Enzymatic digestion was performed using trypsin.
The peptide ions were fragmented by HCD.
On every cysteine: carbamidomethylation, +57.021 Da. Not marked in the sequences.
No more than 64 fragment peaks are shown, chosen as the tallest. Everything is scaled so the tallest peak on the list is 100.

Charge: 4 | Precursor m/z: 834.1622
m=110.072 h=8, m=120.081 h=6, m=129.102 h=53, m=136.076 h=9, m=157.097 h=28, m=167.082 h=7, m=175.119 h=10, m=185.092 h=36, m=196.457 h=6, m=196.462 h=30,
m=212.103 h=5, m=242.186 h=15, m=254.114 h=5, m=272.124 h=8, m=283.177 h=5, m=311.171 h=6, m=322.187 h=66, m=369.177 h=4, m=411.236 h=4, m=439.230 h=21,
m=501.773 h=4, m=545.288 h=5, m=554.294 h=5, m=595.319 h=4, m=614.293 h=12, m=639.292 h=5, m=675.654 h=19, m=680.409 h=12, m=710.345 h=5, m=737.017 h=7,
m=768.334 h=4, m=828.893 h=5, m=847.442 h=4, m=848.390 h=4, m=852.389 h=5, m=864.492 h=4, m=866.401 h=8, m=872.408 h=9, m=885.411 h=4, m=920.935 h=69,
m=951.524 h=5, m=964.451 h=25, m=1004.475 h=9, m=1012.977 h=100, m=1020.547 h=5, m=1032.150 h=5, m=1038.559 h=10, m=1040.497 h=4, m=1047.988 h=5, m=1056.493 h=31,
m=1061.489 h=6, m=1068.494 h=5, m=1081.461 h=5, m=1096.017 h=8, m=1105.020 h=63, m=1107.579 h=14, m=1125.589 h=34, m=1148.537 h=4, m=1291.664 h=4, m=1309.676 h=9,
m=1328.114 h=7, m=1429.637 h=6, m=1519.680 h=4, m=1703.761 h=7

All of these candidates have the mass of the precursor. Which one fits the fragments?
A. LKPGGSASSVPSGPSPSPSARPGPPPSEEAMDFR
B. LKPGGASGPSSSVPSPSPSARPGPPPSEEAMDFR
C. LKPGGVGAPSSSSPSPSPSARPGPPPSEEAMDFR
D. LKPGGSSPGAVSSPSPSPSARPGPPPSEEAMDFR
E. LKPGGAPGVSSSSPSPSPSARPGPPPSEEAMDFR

The answer is LKPGGVGAPSSSSPSPSPSARPGPPPSEEAMDFR, option C.

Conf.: 99%
Assigned peaks: {"immonium F": 120.081, "int GV-CO": 129.102, "int GV": 157.097, "int PS-H2O": 167.082, "y1": 175.119, "int PS": 185.092, "int PGG": 212.103, "b2": 242.186, "int PSS-H2O": 254.114, "int PSS": 272.124, "int KPG": 283.177, "int PGGV": 311.171, "y2": 322.187, "int SPSP": 369.177, "int PGGVGA": 439.230, "b13-H2O(2+)": 554.294, "y17(3+)": 614.293, "y5": 639.292, "y19(3+)": 675.654, "b8": 680.409, "y21(3+)": 737.017, "y6": 768.334, "y15(2+)": 828.893, "b10": 864.492, "y16(2+)": 872.408, "y26(3+)": 885.411, "y17(2+)": 920.935, "b11": 951.524, "y18(2+)": 964.451, "y19(2+)": 1012.977, "b12-H2O": 1020.547, "b12": 1038.559, "y20-NH3(2+)": 1047.988, "y20(2+)": 1056.493, "y9": 1081.461, "y21-H2O(2+)": 1096.017, "y21(2+)": 1105.020, "b13-H2O": 1107.579, "b13": 1125.589, "y22(2+)": 1148.537, "b15-H2O": 1291.664, "b15": 1309.676, "y13": 1429.637}